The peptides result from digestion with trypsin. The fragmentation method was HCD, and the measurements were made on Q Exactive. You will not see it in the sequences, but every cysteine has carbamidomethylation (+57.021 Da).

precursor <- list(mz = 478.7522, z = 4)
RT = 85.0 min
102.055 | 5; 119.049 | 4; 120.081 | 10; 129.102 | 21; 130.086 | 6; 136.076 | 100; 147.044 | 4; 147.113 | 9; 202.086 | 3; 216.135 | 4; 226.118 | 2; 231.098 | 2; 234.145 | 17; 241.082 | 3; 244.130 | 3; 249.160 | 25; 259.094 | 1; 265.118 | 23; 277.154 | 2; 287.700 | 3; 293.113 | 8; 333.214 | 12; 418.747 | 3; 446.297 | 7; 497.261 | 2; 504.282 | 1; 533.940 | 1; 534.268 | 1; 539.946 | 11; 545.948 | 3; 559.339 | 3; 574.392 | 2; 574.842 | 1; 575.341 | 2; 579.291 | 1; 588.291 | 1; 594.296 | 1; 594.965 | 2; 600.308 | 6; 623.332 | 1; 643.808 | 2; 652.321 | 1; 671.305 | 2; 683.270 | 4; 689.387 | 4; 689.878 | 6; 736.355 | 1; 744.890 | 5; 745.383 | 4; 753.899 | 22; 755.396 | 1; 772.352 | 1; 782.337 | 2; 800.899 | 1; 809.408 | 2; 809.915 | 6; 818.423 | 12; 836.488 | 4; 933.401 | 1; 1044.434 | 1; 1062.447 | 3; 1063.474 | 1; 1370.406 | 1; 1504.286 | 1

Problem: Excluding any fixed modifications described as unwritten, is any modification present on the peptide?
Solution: None to report.

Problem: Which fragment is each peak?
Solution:
147.113	y1
234.145	y2
333.214	y3
446.297	y4
574.392	y5
287.700	y5^2
836.488	y7
418.747	y7^2
574.842	y10^2
753.899	y13^2
818.423	y14^2
545.948	y14^3
600.308	y15^3
277.154	b2
129.102	y1-18
130.086	y1-17
216.135	y2-18
744.890	y13-18^2
745.383	y13-17^2
809.408	y14-18^2
249.160	a2
231.098	EE-28 internal
241.082	EE-18 internal
244.130	DK internal
259.094	EE internal
265.118	YE-28 internal
293.113	YE internal
504.282	FDKI internal
102.055	imm. E
120.081	imm. F
136.076	imm. Y
575.341	y10^2 iso1

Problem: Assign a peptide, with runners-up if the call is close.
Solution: IYEENDRGVFDKIVSK
Certainty: firm, 99%

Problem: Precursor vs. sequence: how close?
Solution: We calculate m/z 478.7507, so the error is +3.1 ppm.

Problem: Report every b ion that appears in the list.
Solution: b2.

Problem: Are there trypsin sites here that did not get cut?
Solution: Cleavage did not occur after R7 and K12; the total is 2.